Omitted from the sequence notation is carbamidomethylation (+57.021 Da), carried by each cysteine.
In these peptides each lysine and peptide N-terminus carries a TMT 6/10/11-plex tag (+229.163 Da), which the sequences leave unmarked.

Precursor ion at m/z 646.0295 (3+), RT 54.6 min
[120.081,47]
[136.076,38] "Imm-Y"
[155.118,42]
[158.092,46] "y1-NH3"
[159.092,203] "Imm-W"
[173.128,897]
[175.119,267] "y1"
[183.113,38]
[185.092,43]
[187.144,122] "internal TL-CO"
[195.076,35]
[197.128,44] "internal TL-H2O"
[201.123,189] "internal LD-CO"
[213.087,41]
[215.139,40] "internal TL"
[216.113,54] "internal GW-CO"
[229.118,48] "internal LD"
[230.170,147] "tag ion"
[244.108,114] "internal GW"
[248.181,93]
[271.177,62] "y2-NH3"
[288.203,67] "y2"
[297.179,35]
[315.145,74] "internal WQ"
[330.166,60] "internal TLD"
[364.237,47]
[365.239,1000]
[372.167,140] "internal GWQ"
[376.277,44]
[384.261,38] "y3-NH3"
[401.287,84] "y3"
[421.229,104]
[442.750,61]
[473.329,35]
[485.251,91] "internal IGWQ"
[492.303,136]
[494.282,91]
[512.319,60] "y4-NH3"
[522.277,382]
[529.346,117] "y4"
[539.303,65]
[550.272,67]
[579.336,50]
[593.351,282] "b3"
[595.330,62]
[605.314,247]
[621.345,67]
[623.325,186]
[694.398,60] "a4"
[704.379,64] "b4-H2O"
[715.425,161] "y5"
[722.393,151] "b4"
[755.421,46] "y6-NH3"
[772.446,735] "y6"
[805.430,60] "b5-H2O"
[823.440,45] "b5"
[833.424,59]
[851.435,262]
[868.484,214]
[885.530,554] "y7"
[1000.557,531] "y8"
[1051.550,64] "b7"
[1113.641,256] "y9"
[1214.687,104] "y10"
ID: TVYETLDIGWQLLR
Confidence in the match: 0.99
Elemental formula: C87[13C]4H143N20[15N]O25
Calculated mass: 1935.0669 Da
Precursor mass error: -0.1 ppm
Intensity explained: 54%
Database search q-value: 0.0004
Protein: V-type proton ATPase subunit B, brain isoform (Atp6v1b2, P62815)
Position in protein: 472-485

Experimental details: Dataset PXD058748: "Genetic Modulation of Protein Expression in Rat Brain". Sample: Rattus norvegicus. Conditions of this sample: material: whole brain. Proteins were cut into peptides with trypsin. The instrument in this experiment was Orbitrap Fusion; ions were fragmented by HCD.